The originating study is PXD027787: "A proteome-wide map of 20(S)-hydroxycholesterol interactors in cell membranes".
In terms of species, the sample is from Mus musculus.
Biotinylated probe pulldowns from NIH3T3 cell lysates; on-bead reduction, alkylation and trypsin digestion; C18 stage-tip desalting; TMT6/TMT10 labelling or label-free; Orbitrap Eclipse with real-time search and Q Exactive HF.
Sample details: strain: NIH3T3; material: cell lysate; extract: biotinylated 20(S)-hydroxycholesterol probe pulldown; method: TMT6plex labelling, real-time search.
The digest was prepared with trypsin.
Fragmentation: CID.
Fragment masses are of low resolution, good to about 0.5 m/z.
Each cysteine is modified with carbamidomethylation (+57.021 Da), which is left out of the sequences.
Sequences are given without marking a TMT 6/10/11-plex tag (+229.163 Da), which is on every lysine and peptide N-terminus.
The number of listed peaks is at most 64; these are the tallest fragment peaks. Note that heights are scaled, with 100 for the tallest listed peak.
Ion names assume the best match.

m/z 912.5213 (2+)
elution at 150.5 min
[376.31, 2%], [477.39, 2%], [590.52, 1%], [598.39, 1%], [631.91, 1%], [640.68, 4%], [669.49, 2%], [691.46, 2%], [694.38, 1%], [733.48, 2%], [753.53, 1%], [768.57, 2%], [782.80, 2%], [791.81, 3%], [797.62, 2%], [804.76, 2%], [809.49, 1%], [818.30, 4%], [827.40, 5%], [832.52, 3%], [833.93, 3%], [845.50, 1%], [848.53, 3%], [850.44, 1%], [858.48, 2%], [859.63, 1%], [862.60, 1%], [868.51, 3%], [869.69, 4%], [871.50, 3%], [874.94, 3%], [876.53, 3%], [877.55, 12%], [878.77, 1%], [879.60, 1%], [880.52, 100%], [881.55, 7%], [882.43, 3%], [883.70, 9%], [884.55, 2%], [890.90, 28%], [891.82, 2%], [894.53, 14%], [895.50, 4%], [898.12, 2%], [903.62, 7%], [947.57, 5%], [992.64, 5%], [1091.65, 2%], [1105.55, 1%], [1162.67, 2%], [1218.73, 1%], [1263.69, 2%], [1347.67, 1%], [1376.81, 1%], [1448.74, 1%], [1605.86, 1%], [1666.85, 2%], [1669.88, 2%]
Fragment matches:
* 376.31 = y1 +K
* 477.39 = y2 +T
* 691.46 = y4 +TL
* 877.55 = y5 +W
* 992.64 = y6 +D
* 1091.65 = y7 +V
* 1263.69 = y9 +TA
* 832.52 = b6
* 947.57 = b7 +D
* 903.62 = prec-H2O²⁺
Peptide: AM(ox)LTAVDWTLTK
P(correct): 90%
Mods: oxidation on M2
Formula: C77[13C]8H140N16[15N]2O23S
Calculated mass: 1823.0269 Da
Mass error: +0.7 ppm
Order not shown by the fragments: A1-L3, T4-A5, T9-L10